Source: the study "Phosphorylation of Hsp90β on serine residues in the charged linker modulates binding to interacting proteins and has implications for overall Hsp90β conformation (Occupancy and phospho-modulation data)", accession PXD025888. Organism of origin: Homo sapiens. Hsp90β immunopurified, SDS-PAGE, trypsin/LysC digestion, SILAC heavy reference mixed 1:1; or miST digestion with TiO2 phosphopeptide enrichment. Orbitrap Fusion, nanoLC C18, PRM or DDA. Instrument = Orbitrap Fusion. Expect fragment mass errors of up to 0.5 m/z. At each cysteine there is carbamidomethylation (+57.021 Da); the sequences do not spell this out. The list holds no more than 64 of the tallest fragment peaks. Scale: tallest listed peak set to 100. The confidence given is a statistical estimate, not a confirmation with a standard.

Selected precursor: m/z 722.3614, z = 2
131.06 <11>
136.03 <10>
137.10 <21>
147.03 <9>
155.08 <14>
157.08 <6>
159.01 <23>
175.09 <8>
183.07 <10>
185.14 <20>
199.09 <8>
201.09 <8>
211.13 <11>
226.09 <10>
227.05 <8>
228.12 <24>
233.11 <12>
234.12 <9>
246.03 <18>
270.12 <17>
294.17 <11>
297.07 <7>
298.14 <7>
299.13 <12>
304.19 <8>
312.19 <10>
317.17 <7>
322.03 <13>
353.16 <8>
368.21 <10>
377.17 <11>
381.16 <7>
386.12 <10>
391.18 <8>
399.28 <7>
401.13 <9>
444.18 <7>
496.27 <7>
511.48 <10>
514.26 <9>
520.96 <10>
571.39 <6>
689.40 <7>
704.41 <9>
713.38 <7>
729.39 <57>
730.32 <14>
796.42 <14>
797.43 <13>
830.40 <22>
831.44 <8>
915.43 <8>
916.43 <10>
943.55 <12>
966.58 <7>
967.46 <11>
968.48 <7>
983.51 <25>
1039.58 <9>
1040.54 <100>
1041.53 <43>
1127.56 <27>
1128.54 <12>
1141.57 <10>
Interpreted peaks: 131.06 is a2; 159.01 is b2; 185.14 is y1; 228.12 is b3-H2O; 246.03 is b3; 299.13 is b4-H2O; 317.17 is b4; 368.21 is y3-NH3; 386.12 is b5-H2O; 520.96 is y9++; 713.38 is precursor-H2O++; 729.39 is y6; 730.32 is y6 M+1; 830.40 is y7; 831.44 is y7 M+1; 943.55 is y8; 1040.54 is y9; 1041.53 is y9 M+1; 1127.56 is y10; 1128.54 is y10 M+1
Peptide: SASASPLTPCSVTR[+10.0083] (0.99)
Monoisotopic mass: 1442.7063 Da
Explained intensity: 51%
Protein match: MAP7 domain-containing protein 1 (MAP7D1, Q3KQU3)
Species: Homo sapiens
Precursor neutral mass: 1442.708 Da
Residues the ladder does not order: S1-A2, P9-T13